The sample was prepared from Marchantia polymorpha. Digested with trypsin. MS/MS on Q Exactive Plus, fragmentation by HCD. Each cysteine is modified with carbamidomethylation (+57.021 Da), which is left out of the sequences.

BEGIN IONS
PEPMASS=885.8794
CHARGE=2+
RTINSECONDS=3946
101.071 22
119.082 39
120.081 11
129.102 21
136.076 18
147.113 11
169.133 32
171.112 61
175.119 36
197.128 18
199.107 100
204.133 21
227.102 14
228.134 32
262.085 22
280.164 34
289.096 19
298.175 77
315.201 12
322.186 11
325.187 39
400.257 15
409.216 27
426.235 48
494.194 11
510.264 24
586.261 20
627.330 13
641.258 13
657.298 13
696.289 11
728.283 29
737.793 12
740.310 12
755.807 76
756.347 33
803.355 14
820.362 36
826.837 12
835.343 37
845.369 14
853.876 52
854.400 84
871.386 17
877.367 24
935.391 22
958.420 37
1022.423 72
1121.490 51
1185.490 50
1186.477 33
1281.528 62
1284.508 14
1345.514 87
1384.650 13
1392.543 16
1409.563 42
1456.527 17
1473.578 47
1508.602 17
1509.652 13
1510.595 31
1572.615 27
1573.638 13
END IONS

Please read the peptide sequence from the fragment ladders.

Precursor at m/z 885.8794 and 2+, hence neutral mass 1769.744 Da.

The y ladder begins at 19.018 (water plus a proton) and is read from the C-terminus:
y1 175.119: +156.101 = R
y2 322.186: +147.067 = F
y3 409.216: +87.030 = S
y4 510.264: +101.048 = T
y5 657.298: +147.034 = M(+15.99)
y6 820.362: +163.064 = Y
y7 935.391: +115.029 = D
y8 1022.423: +87.032 = S
y9 1185.490: +163.067 = Y
y10 1345.514: +160.024 = C(+57.02)
y11 1473.578: +128.064 = Q
Delta (MH+ - last y): 297.17 = an unassigned stretch

The b-ion series, read from the N-terminus, with a start of 1.007 (one proton):
b2 199.107: +198.100 = tentatively P + T, order unknown
b3 298.175: +99.068 = V
b4 426.235: +128.060 = Q
b5 586.261: +160.026 = C(+57.02)

These steps get as far as [gap 198.100]VQCYSDYM[+15.9949]TSFR, leaving the gaps open.

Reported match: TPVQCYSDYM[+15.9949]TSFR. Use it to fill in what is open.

198.100 = TP (calculated 198.100)
Peptide mass: 1769.739 Da (calculated).

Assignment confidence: secure, 99%
Annotation: 101.071: immonium Q; 120.081: immonium F; 136.076: immonium Y; 169.133: internal PV-CO; 171.112: a2; 175.119: y1; 197.128: internal PV; 199.107: b2; 228.134: internal VQ; 280.164: b3-H2O; 289.096: internal QC; 298.175: b3; 322.186: y2; 325.187: internal PVQ; 409.216: y3; 426.235: b4; 510.264: y4; 586.261: b5; 657.298: y5; 728.283: y11-H2O(2+); 803.355: y13-CH4SO(2+); 820.362: y6; 826.837: y13-NH3(2+); 835.343: y13(2+); 853.876: prec-CH4SO(2+); 871.386: y7-CH4SO; 877.367: prec-NH3(2+); 935.391: y7; 958.420: y8-CH4SO; 1022.423: y8; 1121.490: y9-CH4SO; 1185.490: y9; 1345.514: y10; 1456.527: y11-NH3; 1473.578: y11; 1572.615: y12